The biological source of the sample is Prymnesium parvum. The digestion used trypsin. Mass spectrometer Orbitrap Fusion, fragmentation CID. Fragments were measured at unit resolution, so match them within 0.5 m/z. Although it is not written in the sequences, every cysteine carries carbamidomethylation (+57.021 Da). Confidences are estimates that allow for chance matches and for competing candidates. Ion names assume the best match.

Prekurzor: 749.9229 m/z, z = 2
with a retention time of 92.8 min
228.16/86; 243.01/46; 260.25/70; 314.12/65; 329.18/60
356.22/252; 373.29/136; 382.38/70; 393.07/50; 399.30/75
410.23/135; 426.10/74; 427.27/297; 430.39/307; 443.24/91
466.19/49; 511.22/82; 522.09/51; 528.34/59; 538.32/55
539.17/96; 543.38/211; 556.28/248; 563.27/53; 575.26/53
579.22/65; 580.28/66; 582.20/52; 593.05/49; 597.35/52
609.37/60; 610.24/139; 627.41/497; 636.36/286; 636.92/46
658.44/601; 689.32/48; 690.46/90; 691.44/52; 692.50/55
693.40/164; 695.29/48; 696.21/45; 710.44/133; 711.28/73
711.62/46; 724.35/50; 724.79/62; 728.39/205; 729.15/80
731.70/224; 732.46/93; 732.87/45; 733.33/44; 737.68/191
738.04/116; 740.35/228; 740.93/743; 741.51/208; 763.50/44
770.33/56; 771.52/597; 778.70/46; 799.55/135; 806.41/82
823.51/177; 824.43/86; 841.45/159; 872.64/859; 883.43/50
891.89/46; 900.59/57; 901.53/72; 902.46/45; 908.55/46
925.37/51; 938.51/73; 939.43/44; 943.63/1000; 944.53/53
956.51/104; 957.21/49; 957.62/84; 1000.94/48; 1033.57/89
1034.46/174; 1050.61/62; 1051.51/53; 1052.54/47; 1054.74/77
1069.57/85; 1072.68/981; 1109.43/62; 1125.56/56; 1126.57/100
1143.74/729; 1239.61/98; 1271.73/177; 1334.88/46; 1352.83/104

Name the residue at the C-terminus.
Residue: lysine (K).

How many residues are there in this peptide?
Residue count: 14.

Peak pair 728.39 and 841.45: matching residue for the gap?
The gap comes to 113.06. The residue that fits is leucine or isoleucine (L/I), residue mass 113.08.

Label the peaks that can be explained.
y(9) at 943.63; y(10) at 1072.68; y(8) at 872.64; parent-18^2 at 740.93; y(11) at 1143.74; y(6) at 658.44; y(7) at 771.52; b(6) at 627.41; y(4) at 430.39; b(4) at 427.27; y(12)^2 at 636.36; b(3) at 356.22; b(5) at 556.28; y(5) at 543.38; b(7) at 728.39; b(8)-18 at 823.51; y(12) at 1271.73; y(13)^2 at 693.40; b(8) at 841.45; b(6)-17 at 610.24; y(3) at 373.29; b(4)-17 at 410.23; b(7)-18 at 710.44; b(13) at 1352.83; b(9) at 956.51; b(11) at 1126.57; b(12) at 1239.61; b(5)-17 at 539.17; b(2) at 228.16; b(10) at 1069.57; y(10)-18 at 1054.74; a(4) at 399.30; b(9)-18 at 938.51; y(2) at 260.25; b(6)-18 at 609.37; a(5) at 528.34; b(5)-18 at 538.32; y(9) 13C at 944.53

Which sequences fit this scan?
LNQAEATIDLGLIK
Assignment confidence: near certain

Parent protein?
Fibronectin type-III domain-containing protein (AB1Y20_011442, A0AB34ILV7), residues 605 to 618.

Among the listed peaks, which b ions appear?
b2, b3, b4, b5, b6, b7, b8, b9, b10, b11, b12 and b13.

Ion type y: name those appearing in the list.
y2, y3, y4, y5, y6, y7, y8, y9, y10, y11, y12 and y13.

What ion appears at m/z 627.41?
m/z: 627.41 | Ion: b(6) | Description: the first 6 residues (LNQAEA), charge 1+